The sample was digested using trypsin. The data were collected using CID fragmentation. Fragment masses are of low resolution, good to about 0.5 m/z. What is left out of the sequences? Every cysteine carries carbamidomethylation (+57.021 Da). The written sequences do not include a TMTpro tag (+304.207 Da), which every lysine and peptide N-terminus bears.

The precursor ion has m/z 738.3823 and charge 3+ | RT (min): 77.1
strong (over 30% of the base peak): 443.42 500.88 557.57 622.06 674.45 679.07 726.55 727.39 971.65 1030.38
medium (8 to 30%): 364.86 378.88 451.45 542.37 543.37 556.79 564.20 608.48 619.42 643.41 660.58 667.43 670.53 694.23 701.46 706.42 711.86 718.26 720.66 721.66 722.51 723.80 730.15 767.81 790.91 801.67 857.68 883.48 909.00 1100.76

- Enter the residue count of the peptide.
  16 residues.

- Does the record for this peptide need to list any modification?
  No, none.

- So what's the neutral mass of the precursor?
  A neutral mass of 2212.125 Da follows from (m/z − 1.00728) × 3.

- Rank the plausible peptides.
  * INSHEDLENLTTYGFR [very high]

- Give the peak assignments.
  y4 (542.37), y5 (643.41), y7 (857.68), y8 (971.65), y9 (1100.76), b3 (619.42), b4^2+ (378.88), b5^2+ (443.42), b6^2+ (500.88), b7^2+ (557.57), b8^2+ (622.06), b9^2+ (679.07), y12-H2O^2+ (720.66), b10-H2O^2+ or y6-H2O (726.55)

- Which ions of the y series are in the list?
  y4, y5, y7, y8 and y9.